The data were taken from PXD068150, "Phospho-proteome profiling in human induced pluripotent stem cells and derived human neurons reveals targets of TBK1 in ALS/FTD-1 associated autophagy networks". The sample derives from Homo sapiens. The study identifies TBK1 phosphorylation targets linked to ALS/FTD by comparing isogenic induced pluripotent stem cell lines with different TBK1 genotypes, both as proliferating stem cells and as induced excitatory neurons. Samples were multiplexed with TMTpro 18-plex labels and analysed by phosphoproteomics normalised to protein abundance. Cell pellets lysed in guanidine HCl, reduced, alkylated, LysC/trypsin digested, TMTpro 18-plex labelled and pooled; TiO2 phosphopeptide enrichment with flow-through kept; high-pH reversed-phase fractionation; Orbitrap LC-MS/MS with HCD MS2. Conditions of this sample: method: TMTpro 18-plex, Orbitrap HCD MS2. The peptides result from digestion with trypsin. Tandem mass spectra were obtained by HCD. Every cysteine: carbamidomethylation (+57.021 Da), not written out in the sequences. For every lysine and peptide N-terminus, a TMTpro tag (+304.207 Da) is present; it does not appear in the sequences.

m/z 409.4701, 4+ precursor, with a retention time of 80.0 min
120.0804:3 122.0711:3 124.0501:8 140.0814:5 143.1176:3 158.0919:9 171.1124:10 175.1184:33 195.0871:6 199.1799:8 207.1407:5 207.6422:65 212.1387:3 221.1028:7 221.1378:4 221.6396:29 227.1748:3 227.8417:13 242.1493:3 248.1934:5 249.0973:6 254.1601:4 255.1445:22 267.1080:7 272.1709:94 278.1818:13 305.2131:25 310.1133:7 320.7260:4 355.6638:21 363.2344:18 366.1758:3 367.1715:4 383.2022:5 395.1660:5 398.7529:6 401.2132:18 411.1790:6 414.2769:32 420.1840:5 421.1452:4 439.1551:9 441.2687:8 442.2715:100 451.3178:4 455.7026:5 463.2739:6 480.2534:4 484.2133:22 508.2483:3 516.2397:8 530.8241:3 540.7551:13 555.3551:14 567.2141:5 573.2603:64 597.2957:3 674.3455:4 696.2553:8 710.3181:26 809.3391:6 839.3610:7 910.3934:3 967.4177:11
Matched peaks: 175.1184 y1 +R, 272.1709 y2 +P, 401.2132 y3 +E, 516.2397 y4 +D, 573.2603 y5 +G, 710.3181 y6 +H, 355.6638 y6 2+, 839.3610 y7 +E, 420.1840 y7 2+, 910.3934 y8 +A, 455.7026 y8 2+, 967.4177 y9 +G, 484.2133 y9 2+, 540.7551 y10 2+ +L, 597.2957 y11 2+ +L, 442.2715 b1 +H, 221.6396 b1 2+, 555.3551 b2 +L, 278.1818 b2 2+, 363.2344 b4 2+ +LG, 398.7529 b5 2+ +A, 463.2739 b6 2+ +E, 158.0919 y1-NH3, 254.1601 y2-H2O, 255.1445 y2-NH3, 383.2022 y3-H2O, 411.1790 y7-H2O 2+, 414.2769 a1, 143.1176 internal LG-CO, 171.1124 internal LG, 195.0871 internal HG, 199.1799 internal LL-CO, 227.1748 internal LL, 242.1493 internal LGA, 249.0973 internal EH-H2O, 267.1080 internal EH, 310.1133 internal HGD, 395.1660 internal GAEH, 439.1551 internal EHGD, 305.2131 tag ion
Sequences that fit:
1. HLLGAEHGDEPR 99%
Modifications: only the fixed ones
Formula: C64[13C]7H112N20[15N]2O22
Explained intensity: 79%
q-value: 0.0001
Source protein: WD repeat-containing protein 18 (WDR18, Q9BV38)
Protein positions: 342-353
Measured neutral mass: 1633.851 Da
Order not shown by the fragments: none